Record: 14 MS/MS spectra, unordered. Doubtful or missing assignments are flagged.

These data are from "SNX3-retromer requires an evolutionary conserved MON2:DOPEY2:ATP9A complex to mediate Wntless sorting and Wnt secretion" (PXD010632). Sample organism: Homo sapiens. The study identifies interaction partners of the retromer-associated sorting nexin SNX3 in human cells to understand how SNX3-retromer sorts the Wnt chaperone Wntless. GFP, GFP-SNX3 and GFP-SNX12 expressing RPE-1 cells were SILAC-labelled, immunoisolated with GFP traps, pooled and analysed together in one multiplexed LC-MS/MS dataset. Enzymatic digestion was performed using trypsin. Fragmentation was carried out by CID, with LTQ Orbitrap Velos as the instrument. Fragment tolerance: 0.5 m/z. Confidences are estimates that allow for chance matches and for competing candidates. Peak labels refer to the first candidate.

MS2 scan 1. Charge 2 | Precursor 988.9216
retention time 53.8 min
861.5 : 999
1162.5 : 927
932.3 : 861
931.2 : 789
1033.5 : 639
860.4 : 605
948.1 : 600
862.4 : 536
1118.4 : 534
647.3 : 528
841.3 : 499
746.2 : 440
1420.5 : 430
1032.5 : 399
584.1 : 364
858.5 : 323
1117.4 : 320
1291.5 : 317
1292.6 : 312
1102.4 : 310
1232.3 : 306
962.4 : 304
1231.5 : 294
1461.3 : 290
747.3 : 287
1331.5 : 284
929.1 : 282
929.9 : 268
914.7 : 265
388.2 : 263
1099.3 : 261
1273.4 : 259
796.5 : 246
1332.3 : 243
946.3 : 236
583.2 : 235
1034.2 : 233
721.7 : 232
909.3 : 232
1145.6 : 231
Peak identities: 647.3 -> y5, 746.2 -> y6 +V, 860.4 -> y7 +N, 931.2 -> y8 +A, 1032.5 -> y9 +T, 1117.4 -> b10, 1231.5 -> b11 +N, 1273.4 -> y11-NH3, 1099.3 -> b10-H2O
Best candidate: AVEEEEEETANVEM(+15.99)SEK(+8.01)
Est. probability: 0.85
PTMs: oxidation on M14 and a heavy SILAC label on K17 | Molecular formula: C72[13C]6H125N17[15N]2O38S | Protein's organism: Homo sapiens | Precursor neutral mass: 1975.829 Da

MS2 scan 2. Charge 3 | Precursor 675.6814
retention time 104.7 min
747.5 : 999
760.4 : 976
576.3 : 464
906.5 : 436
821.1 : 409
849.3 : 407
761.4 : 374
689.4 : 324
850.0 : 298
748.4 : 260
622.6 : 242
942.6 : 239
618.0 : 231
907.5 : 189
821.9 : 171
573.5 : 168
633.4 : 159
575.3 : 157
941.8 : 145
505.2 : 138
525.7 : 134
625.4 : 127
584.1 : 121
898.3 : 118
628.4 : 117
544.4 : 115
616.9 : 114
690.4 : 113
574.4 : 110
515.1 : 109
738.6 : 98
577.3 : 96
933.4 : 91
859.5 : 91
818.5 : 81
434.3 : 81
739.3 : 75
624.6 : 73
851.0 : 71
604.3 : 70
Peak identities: 434.3 -> y4, 505.2 -> y5 +A, 576.3 -> y6 +A, 689.4 -> y7 +I, 760.4 -> y8 +A, 859.5 -> y9 +V, 544.4 -> y11++ +NN, 618.0 -> y12++ +F, 747.5 -> y14++ +C(+57.02)V, 821.1 -> y15++ +F, 849.3 -> y16++ +G, 906.5 -> y17++ +N, 584.1 -> b11++, 633.4 -> b12++ +V, 515.1 -> b6-NH3, 577.3 -> y6 isotope, 690.4 -> y7 isotope, 761.4 -> y8 isotope
Best candidate: AAANGFC(+57.02)VFNNVAIAAAHAK(+8.01)
Est. probability: 0.99
PTMs: carbamidomethylation on C7 and a heavy SILAC label on K20 | Molecular formula: C83[13C]6H137N25[15N]2O25S | Protein's organism: Homo sapiens | Precursor neutral mass: 2024.022 Da

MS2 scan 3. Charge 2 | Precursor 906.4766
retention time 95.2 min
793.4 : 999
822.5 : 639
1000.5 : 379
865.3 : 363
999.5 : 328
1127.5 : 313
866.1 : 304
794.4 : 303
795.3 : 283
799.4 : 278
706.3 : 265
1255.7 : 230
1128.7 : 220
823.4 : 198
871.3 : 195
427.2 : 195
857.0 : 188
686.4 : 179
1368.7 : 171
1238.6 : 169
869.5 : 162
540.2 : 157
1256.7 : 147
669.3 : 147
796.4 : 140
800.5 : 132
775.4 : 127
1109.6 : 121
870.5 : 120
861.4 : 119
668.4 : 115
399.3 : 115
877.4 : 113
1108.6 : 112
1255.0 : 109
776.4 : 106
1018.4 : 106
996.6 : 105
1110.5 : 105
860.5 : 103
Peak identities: 686.4 -> y6, 799.4 -> y7 +I, 999.5 -> y9 +LS, 1127.5 -> y10 +Q, 1255.7 -> y11 +Q, 1368.7 -> y12 +L, 669.3 -> y6-NH3, 869.5 -> y8-NH3, 1238.6 -> y11-NH3, 427.2 -> b4-NH3, 1108.6 -> b10-H2O, 540.2 -> b5-NH3 or y5-H2O, 668.4 -> b6-NH3 or y6-H2O, 1109.6 -> b10-NH3 or y10-H2O, 800.5 -> y7 isotope, 1128.7 -> y10 isotope, 1256.7 -> y11 isotope
Best candidate: QTDVLQQLSIQM(+15.99)ANAK(+8.01)
Est. probability: 0.90
PTMs: oxidation on M12 and a heavy SILAC label on K16 | Molecular formula: C69[13C]6H130N20[15N]2O27S | Protein's organism: Homo sapiens | Precursor neutral mass: 1810.939 Da

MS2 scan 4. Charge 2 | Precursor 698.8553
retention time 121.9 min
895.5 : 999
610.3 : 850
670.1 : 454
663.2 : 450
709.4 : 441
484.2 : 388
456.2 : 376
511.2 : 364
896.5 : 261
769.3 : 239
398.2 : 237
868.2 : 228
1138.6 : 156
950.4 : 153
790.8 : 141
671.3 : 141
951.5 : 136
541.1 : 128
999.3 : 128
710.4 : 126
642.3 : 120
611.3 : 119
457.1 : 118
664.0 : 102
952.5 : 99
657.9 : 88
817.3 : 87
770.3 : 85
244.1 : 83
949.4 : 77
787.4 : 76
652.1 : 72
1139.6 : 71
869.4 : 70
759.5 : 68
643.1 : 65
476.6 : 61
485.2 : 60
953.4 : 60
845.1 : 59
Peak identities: 398.2 -> y4, 511.2 -> y5 +I, 610.3 -> y6 +V, 709.4 -> y7 +V, 895.5 -> y8 +W, 541.1 -> y9++ +W, 1138.6 -> y10 +G, 787.4 -> b6, 999.3 -> b8 +VI, 484.2 -> b4-H2O, 670.1 -> b5-H2O, 769.3 -> b6-H2O, 611.3 -> y6 isotope, 671.3 -> b5-H2O isotope, 710.4 -> y7 isotope, 770.3 -> b6-H2O isotope, 896.5 -> y8 isotope, 1139.6 -> y10 isotope
Best candidate: EEGWWVVIGDAK(+8.01)
Est. probability: 0.99
PTMs: a heavy SILAC label on K12 | Molecular formula: C59[13C]6H93N13[15N]2O19 | Protein's organism: Homo sapiens | Precursor neutral mass: 1395.696 Da

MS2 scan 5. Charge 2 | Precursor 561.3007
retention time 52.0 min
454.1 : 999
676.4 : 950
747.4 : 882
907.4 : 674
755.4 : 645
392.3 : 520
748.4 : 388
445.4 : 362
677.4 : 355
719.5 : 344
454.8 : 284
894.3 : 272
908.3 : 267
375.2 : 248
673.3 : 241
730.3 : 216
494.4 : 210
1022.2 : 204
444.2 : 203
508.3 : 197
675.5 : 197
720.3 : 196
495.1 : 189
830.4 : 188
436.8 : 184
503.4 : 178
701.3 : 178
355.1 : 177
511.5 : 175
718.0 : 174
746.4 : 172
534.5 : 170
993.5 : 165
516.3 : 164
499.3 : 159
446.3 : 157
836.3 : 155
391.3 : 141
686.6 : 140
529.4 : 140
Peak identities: 392.3 -> y4, 676.4 -> y7 +NGI, 747.4 -> y8 +A, 907.4 -> y9 +C(+57.02), 454.1 -> y9++, 730.3 -> b7, 375.2 -> b3 or y4-NH3, 677.4 -> y7 isotope, 748.4 -> y8 isotope, 908.3 -> y9 isotope
Best candidate: VDC(+57.02)ANGIGALK(+4.03)
Est. probability: 0.99
PTMs: carbamidomethylation on C3 and a SILAC label on K11 | Molecular formula: C46H76[2H]4N14O16S | Protein's organism: Homo sapiens | Precursor neutral mass: 1120.587 Da

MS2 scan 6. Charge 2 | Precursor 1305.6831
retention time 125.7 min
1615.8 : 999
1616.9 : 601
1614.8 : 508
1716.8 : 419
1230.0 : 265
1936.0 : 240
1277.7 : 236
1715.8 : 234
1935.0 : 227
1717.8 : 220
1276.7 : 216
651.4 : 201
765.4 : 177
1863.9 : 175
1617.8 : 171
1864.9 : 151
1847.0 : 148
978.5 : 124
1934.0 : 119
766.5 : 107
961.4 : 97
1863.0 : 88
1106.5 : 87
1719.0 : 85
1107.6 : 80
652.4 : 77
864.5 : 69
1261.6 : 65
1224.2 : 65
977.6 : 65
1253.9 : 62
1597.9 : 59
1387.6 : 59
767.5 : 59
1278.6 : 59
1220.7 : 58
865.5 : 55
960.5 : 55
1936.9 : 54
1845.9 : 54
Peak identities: 651.4 -> y6, 765.4 -> y7 +N, 864.5 -> y8 +V, 977.6 -> y9 +I, 1106.5 -> y10 +E, 1276.7 -> y12 +GL, 1614.8 -> y15 +PLQ, 1715.8 -> y16 +T, 1863.0 -> y17 +F, 1934.0 -> y18 +A, 960.5 -> y9-NH3, 1387.6 -> y13-NH3, 1597.9 -> y15-NH3, 978.5 -> b11-H2O, 1615.8 -> b17-H2O, 652.4 -> y6 isotope, 766.5 -> y7 isotope, 1616.9 -> b17-H2O isotope
Best candidate: SSGTASSVAFTPLQGLEIVNPQAAEK(+8.01)
Est. probability: 0.90
PTMs: a heavy SILAC label on K26 | Molecular formula: C107[13C]6H184N28[15N]2O40 | Protein's organism: Homo sapiens | Precursor neutral mass: 2609.352 Da

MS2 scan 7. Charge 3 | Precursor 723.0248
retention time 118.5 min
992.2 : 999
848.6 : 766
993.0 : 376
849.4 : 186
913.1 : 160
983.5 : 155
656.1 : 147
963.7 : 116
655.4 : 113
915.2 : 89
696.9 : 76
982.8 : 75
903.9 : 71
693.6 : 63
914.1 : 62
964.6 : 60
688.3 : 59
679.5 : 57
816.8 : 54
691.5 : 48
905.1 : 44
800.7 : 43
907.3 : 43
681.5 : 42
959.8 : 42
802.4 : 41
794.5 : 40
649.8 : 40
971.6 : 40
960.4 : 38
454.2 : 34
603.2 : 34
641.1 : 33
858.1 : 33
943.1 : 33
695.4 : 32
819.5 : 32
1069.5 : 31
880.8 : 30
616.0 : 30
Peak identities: 1069.5 -> y9, 848.6 -> y15++, 913.1 -> y16++ +E, 963.7 -> y17++ +T, 992.2 -> y18++ +G, 454.2 -> b5-H2O
Best candidate: AIGTEPDSDVLSEIM(+15.99)HSFAK(+4.03)
Est. probability: 0.90
PTMs: oxidation on M15 and a SILAC label on K20 | Molecular formula: C93H143[2H]4N23O34S | Protein's organism: Homo sapiens | Precursor neutral mass: 2166.053 Da

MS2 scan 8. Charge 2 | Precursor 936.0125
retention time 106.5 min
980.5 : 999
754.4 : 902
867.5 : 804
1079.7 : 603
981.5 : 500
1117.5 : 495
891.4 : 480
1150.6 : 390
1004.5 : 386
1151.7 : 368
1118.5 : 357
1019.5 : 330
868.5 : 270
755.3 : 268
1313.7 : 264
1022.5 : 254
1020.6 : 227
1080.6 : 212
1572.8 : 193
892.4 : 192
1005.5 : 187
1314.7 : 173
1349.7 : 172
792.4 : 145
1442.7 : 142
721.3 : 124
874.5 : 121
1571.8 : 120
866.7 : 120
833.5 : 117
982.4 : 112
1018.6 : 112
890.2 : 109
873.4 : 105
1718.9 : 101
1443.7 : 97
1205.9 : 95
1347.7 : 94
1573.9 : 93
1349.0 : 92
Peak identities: 754.4 -> y7, 867.5 -> y8 +I, 980.5 -> y9 +L, 1079.7 -> y10 +V, 1150.6 -> y11 +A, 1313.7 -> y12 +Y, 1442.7 -> y13 +E, 1571.8 -> y14 +E, 721.3 -> b5, 792.4 -> b6 +A, 891.4 -> b7 +V, 1004.5 -> b8 +L, 1117.5 -> b9 +I, 873.4 -> b7-H2O, 874.5 -> b7-NH3, 755.3 -> y7 isotope, 868.5 -> y8 isotope, 892.4 -> b7 isotope, 981.5 -> y9 isotope, 1005.5 -> b8 isotope, 1080.6 -> y10 isotope, 1118.5 -> b9 isotope, 1314.7 -> y12 isotope, 1443.7 -> y13 isotope
Best candidate: YK(+8.01)EEYAVLISEAQAIK(+8.01)
Est. probability: 0.99
PTMs: a heavy SILAC label on K2 and a heavy SILAC label on K16 | Molecular formula: C73[13C]12H135N15[15N]4O27 | Protein's organism: Homo sapiens | Precursor neutral mass: 1870.010 Da

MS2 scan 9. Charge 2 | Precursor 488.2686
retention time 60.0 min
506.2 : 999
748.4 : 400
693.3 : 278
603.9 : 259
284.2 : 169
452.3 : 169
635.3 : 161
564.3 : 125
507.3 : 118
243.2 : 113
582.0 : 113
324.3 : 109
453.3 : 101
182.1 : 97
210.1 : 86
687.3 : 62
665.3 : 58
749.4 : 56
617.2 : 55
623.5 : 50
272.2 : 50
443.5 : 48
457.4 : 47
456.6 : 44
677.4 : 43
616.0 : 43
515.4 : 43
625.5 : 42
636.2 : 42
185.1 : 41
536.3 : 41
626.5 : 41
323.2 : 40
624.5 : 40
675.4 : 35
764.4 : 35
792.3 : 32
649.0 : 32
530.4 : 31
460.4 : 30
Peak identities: 564.3 -> y4, 324.3 -> y2-NH3 or b3-NH3, 635.3 -> y5 or b6
Best candidate: GPWAR(+10.01)GWK(+8.01)
Est. probability: 0.40
Next best: NIANTLMAK (confidence 0.10)
More than one peptide fits the precursor and some of the fragments.
Precursor neutral mass: 974.523 Da

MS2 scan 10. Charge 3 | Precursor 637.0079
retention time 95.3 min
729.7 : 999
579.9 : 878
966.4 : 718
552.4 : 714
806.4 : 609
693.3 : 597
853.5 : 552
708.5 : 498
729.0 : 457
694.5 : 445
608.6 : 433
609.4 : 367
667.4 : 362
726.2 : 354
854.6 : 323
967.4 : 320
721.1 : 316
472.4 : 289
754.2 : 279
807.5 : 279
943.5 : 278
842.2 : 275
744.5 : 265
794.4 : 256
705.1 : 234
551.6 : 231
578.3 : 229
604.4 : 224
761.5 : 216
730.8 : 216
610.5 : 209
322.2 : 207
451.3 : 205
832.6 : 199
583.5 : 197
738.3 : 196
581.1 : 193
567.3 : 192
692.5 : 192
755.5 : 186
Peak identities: 322.2 -> y2 +HR(+10.01), 451.3 -> y3 +E, 693.3 -> y5 +IE, 806.4 -> y6 +L, 943.5 -> y7 +H, 472.4 -> y7++, 578.3 -> y9++ +VI, 754.2 -> b6, 853.5 -> b7 +V, 966.4 -> b8 +I, 552.4 -> b9++ +H, 608.6 -> b10++ +L, 729.7 -> b12++ +IE, 794.4 -> b13++ +E, 807.5 -> y6 isotope, 854.6 -> b7 isotope, 967.4 -> b8 isotope
Best candidate: TR(+10.01)DELEVIHLIEEHR(+10.01)
Est. probability: 0.99
PTMs: a heavy SILAC label on R2 and a heavy SILAC label on R15 | Molecular formula: C69[13C]12H133N17[15N]8O27 | Protein's organism: Homo sapiens | Precursor neutral mass: 1908.002 Da

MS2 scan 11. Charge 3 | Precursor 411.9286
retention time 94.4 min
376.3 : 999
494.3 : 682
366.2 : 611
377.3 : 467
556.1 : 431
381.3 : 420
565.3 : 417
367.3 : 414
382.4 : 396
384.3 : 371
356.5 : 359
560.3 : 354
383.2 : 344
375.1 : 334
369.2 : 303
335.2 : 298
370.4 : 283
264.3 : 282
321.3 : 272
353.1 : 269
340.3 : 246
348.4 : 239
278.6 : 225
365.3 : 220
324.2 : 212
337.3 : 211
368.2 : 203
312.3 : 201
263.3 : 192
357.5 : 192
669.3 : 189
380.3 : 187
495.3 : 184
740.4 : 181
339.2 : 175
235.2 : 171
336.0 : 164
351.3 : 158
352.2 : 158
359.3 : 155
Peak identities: 381.3 -> y3 +ILK(+8.01), 494.3 -> y4 +L, 565.3 -> y5 +A, 278.6 -> b4++, 669.3 -> b5 +L, 335.2 -> b5++, 740.4 -> b6 +A, 495.3 -> y4 isotope
Best candidate: PR(+10.01)YELALILK(+8.01)
Est. probability: 0.98
PTMs: a heavy SILAC label on R2 and a heavy SILAC label on K10 | Molecular formula: C46[13C]12H98N8[15N]6O14 | Protein's organism: Homo sapiens | Precursor neutral mass: 1232.764 Da

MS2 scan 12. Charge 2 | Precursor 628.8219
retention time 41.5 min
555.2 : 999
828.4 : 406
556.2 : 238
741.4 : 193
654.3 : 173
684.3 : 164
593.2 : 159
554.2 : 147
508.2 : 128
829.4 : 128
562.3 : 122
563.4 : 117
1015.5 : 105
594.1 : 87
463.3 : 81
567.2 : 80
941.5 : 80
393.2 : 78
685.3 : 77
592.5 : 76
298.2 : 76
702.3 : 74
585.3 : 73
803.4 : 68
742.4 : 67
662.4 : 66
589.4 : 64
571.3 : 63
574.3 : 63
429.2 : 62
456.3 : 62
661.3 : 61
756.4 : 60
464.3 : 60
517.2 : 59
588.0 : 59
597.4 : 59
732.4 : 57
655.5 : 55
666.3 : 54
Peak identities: 555.2 -> y5, 654.3 -> y6 +V, 741.4 -> y7 +S, 828.4 -> y8 +S, 941.5 -> y9 +I, 429.2 -> b4, 702.3 -> b7 +SSV, 298.2 -> b3-H2O, 585.3 -> b6-H2O, 684.3 -> b7-H2O, 556.2 -> y5 isotope, 655.5 -> y6 isotope, 685.3 -> b7-H2O isotope, 742.4 -> y7 isotope, 829.4 -> y8 isotope
Best candidate: VSEISSVPASDR(+10.01)
Est. probability: 0.90
PTMs: a heavy SILAC label on R12 | Molecular formula: C45[13C]6H87N11[15N]4O21 | Protein's organism: Homo sapiens | Precursor neutral mass: 1255.629 Da

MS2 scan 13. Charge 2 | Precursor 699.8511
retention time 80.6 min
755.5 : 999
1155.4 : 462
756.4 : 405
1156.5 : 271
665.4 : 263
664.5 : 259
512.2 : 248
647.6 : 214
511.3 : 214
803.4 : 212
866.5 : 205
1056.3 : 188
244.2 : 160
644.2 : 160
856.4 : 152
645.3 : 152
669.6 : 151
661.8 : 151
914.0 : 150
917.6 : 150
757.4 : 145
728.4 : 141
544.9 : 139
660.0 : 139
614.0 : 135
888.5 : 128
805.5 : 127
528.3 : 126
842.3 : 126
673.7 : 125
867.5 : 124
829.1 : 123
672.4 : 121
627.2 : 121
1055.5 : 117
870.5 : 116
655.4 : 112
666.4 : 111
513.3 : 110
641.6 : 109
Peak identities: 244.2 -> y2 +PK, 511.3 -> y5 +PAV, 755.5 -> y7 +PF, 1055.5 -> y9 +D(+57.02)Q, 528.3 -> y9++, 644.2 -> b5, 888.5 -> b7 +PF, 1056.3 -> b9 +PA, 1155.4 -> b10 +V, 866.5 -> y8-NH3, 627.2 -> b5-NH3, 870.5 -> b7-H2O, 756.4 -> y7 isotope, 867.5 -> y8-NH3 isotope, 1156.5 -> b10 isotope
Best candidate: VDED(+57.02)QPFPAVPK
Est. probability: 0.35
Precursor neutral mass: 1397.688 Da

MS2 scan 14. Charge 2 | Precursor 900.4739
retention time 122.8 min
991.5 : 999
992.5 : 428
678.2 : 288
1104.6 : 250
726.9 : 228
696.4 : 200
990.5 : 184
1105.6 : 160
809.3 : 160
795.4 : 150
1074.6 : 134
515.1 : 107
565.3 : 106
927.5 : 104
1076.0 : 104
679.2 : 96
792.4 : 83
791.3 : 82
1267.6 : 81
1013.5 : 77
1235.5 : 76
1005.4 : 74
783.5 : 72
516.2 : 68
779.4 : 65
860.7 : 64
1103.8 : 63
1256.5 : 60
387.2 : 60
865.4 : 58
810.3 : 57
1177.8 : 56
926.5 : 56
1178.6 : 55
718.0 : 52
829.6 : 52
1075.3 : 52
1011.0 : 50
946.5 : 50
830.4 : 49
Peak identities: 565.3 -> y5, 696.4 -> y6 +M, 795.4 -> y7 +V, 991.5 -> y9 +PV, 1104.6 -> y10 +L, 1267.6 -> y11 +Y, 809.3 -> b6, 1005.4 -> b8 +PV, 1235.5 -> b10 +VM, 387.2 -> b3-H2O, 515.1 -> b4-H2O, 678.2 -> b5-H2O, 791.3 -> b6-H2O, 792.4 -> b6-NH3, 810.3 -> b6 isotope, 992.5 -> y9 isotope, 1105.6 -> y10 isotope
Best candidate: EFQQYLPVVMGPLM(+15.99)K(+4.03)
Est. probability: 0.85
PTMs: oxidation on M14 and a SILAC label on K15 | Molecular formula: C83H126[2H]4N18O22S2 | Protein's organism: Homo sapiens | Precursor neutral mass: 1798.933 Da